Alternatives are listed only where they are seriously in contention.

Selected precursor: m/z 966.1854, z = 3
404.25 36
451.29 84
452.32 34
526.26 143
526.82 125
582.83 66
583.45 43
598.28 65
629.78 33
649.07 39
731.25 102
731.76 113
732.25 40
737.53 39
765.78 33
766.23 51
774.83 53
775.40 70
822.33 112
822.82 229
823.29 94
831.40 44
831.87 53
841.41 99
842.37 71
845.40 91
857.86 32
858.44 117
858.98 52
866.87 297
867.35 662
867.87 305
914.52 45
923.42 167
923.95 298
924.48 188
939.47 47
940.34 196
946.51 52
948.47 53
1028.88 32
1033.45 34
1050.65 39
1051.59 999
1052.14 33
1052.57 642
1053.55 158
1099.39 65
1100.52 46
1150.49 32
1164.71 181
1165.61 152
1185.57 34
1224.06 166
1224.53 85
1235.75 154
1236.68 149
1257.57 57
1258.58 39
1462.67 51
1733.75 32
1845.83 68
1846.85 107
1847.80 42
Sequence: (tmtpro)-VGEFTTC(cam)GTGFSIALPIDQFK(tmtpro)
Conf.: 0.99
Modified residues: a TMTpro tag on the N-terminus, carbamidomethylation on C7 and a TMTpro tag on K21; Theoretical neutral mass: 2895.5338 Da; Intensity explained: 53%; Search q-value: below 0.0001; Protein match: DUF4365 domain-containing protein (KY5_6032, A0A291QGW2); Location: 61-81; Organism: Streptomyces formicae
Fragment annotation: b1 = 404.25, y1 = 451.29, y1 M+1 = 452.32, y6 2+ = 526.26, y7 2+ = 582.83, y2 = 598.28, b11 2+ = 731.76, b4 = 737.53, b12-H2O 2+ = 765.78, b12 2+ = 774.83, b13-H2O 2+ = 822.33, b13 2+ = 831.40, y4 = 841.41, b14-H2O 2+ = 857.86, b14 2+ = 867.35, b15-H2O 2+ = 914.52, b15 2+ = 923.95, b6 = 939.47, b17 2+ = 1028.88, y6-H2O = 1033.45, y6 = 1051.59, b7 = 1099.39, b7 M+1 = 1100.52, y7 = 1164.71, y7 M+1 = 1165.61, b20 2+ = 1224.06, y8 = 1235.75, y8 M+1 = 1236.68, b9 = 1257.57, b9 M+1 = 1258.58, b15 = 1845.83

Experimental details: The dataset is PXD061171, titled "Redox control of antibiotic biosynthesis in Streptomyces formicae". Sampled organism(s): Streptomyces formicae. The sample: material: whole-cell biomass; medium: SFM agar; time: 5 days growth. The protein sample was treated with trypsin for digestion. Mass spectrometer: Orbitrap Eclipse. Fragmentation method: CID. Expect fragment mass errors of up to 0.5 m/z.